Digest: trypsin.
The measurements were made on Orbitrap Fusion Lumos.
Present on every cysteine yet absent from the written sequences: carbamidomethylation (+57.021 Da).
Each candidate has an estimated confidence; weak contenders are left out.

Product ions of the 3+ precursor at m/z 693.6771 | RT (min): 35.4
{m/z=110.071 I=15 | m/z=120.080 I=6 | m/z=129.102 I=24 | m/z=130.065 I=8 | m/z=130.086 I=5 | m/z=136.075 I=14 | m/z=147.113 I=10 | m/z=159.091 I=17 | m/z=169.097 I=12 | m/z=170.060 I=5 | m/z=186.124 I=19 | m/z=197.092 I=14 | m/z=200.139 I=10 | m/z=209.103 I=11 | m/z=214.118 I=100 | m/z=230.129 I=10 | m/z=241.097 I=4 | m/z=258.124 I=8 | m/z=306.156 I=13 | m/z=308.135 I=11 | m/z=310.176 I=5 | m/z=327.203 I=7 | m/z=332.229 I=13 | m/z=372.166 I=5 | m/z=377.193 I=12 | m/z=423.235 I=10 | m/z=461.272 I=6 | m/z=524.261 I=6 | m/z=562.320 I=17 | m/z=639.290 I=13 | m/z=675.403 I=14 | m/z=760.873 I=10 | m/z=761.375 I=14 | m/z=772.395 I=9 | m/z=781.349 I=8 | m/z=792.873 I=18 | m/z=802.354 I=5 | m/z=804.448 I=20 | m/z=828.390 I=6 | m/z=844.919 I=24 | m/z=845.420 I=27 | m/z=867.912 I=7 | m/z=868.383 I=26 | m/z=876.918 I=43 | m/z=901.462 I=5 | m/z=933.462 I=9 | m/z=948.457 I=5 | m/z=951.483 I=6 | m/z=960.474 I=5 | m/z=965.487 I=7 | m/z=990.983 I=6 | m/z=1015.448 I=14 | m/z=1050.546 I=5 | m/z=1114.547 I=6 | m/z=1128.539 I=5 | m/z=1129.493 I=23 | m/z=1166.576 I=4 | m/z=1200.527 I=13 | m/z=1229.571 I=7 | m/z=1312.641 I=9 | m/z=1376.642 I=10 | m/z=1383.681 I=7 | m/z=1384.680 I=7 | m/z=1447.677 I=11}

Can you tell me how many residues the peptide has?
The peptide has 18 residues.

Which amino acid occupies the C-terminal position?
The residue is lysine (K).

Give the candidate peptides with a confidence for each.
VNIPAHAFDYM[Oxidation]ELTEGKK (99%)

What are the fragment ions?
147.113 (y1) | 332.229 (y3) | 461.272 (y4) | 562.320 (y5) | 675.403 (y6) | 804.448 (y7) | 951.483 (y8) | 1114.547 (y9) | 1229.571 (y10) | 1376.642 (y11) | 1447.677 (y12) | 792.873 (y13++) | 828.390 (y14++) | 876.918 (y15++) | 933.462 (y16++) | 214.118 (b2) | 327.203 (b3) | 965.487 (b9) | 1128.539 (b10) | 129.102 (y1-H2O) | 130.086 (y1-NH3) | 1050.546 (y9-CH4SO) | 1312.641 (y11-CH4SO) | 1383.681 (y12-CH4SO) | 760.873 (y13-CH4SO++) | 844.919 (y15-CH4SO++) | 867.912 (y15-H2O++) | 901.462 (y16-CH4SO++) | 197.092 (b2-NH3) | 310.176 (b3-NH3) | 948.457 (b9-NH3) | 186.124 (a2) | 169.097 (int. PA) | 209.103 (int. AH) | 306.156 (int. PAH) | 377.193 (int. PAHA) | 524.261 (int. PAHAF) | 639.290 (int. PAHAFD) | 110.071 (H immonium) | 120.080 (F immonium) | 136.075 (Y immonium) | 761.375 (y13-CH4SO++ isotope) | 845.420 (y15-CH4SO++ isotope) | 1384.680 (y12-CH4SO isotope)

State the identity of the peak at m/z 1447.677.
Identity of m/z 1447.677: y12 - the last 12 residues (AFDYMELTEGKK), charge 1+.

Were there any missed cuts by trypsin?
No cut occurred after K17, so the count is 1.

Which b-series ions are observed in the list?
b2, b3, b9 and b10.

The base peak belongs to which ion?
It is b2 at m/z 214.118: the first 2 residues (VN), charge 1+.